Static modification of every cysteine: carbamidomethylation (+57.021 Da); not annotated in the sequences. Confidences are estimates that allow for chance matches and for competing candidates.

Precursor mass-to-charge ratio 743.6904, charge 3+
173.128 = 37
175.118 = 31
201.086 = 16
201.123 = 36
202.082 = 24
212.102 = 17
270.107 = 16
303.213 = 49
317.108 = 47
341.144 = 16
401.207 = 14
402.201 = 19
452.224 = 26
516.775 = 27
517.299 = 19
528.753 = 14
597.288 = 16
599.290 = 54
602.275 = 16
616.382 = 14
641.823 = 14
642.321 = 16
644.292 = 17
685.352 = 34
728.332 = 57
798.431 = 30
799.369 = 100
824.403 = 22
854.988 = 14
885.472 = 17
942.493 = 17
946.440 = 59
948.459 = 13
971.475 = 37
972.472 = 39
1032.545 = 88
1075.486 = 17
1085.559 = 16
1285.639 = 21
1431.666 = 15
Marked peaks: 175.118 y1 +R, 452.224 y3 +YN, 599.290 y4 +F, 728.332 y5 +E, 799.369 y6 +A, 946.440 y7 +F, 1075.486 y8 +E, 685.352 b6, 798.431 b7 +I, 885.472 b8 +S, 942.493 b9 +G, 641.823 b12 2+ +PNE, 597.288 b5-NH3, 173.128 internal-IS-CO, 201.086 internal-AE, 201.123 internal-IS, 212.102 internal-PN, 341.144 internal-PNE, 642.321 b12 2+ M+1
First choice: KEELNAISGPNEFAEFYNR at M+1 (strong)
Mods: none; Chemical formula: C99H146N26O33; Share of listed intensity explained: 53%; Observed mass: 2228.049 Da (M+1 peak); Stretches of unproven order: K1-A6, P10-N11, Y17-N18

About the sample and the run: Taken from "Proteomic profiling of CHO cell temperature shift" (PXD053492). The sample was obtained from Cricetulus griseus. Recorded for this sample: strain: CHO-K1 (monoclonal antibody producing); material: cells; medium: SFM-II; treatment: 37 °C (no shift). Proteolytic enzyme: trypsin. Fragment spectra were generated by HCD and measured on Orbitrap Eclipse.